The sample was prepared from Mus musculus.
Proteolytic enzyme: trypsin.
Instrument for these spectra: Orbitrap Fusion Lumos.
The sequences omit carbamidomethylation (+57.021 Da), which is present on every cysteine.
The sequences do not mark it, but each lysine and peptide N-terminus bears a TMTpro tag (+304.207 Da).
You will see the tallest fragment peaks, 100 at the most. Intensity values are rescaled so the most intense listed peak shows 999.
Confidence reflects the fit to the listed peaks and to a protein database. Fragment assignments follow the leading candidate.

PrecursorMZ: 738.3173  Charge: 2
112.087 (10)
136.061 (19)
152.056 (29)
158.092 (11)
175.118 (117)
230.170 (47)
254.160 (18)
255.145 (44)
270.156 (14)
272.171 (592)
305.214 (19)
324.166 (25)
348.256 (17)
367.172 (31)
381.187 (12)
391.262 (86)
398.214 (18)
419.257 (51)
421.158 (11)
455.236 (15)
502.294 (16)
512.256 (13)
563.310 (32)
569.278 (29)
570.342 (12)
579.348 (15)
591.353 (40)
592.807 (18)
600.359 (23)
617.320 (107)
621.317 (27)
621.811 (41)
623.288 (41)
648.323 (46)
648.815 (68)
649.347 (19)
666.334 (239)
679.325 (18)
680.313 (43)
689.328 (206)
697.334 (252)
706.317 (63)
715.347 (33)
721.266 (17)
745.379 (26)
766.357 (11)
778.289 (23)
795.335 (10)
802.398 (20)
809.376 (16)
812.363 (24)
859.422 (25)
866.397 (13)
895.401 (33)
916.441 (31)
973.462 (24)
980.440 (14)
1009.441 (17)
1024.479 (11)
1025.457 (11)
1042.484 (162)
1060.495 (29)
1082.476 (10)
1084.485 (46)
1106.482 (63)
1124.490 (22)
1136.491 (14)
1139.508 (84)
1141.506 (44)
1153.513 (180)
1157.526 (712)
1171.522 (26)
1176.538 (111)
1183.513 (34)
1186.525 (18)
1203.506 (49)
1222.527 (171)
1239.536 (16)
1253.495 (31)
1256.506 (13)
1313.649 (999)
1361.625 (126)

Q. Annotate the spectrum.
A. y(1) +R 175.118 | y(2) +P 272.171 | b(1) +N 419.257 | b(4) +M(ox)DQ 809.376 | b(5) +G 866.397 | b(7) +GG 980.440 | y(1)-NH3 158.092 | y(2)-H2O 254.160 | y(2)-NH3 255.145 | y(3)-H2O 421.158 | y(4)-H3PO4 398.214 | y(5)-H3PO4 455.236 | y(6)-H3PO4 512.256 | y(7)-H3PO4 569.278 | y(8)-H3PO4 697.334 | y(8)-NH3 778.289 | y(9)-H3PO4 812.363 | b(2)-CH4SO 502.294 | b(3)-CH4SO 617.320 | b(4)-CH4SO 745.379 | b(5)-CH4SO 802.398 | b(6)-CH4SO 859.422 | b(7)-CH4SO 916.441 | b(8)-CH4SO 973.462 | b(9)-H3PO4 1106.482 | a(1) 391.262 | p-H3PO4^2 689.328 | p-CH4SO^2 706.317 | imm(R-NH3) 112.087 | cleaved tag 305.214

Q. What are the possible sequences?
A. {"NM(ox)DQGGGGS(ph)PR": "99%"}

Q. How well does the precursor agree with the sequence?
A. The deviation from the calculated m/z of 738.3171 is +0.3 ppm.

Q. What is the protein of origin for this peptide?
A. Ubiquitin carboxyl-terminal hydrolase 24 (Usp24, B1AY13), residues 1932 to 1942.

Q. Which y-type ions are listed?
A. y1 and y2.

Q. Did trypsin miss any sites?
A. No missed sites.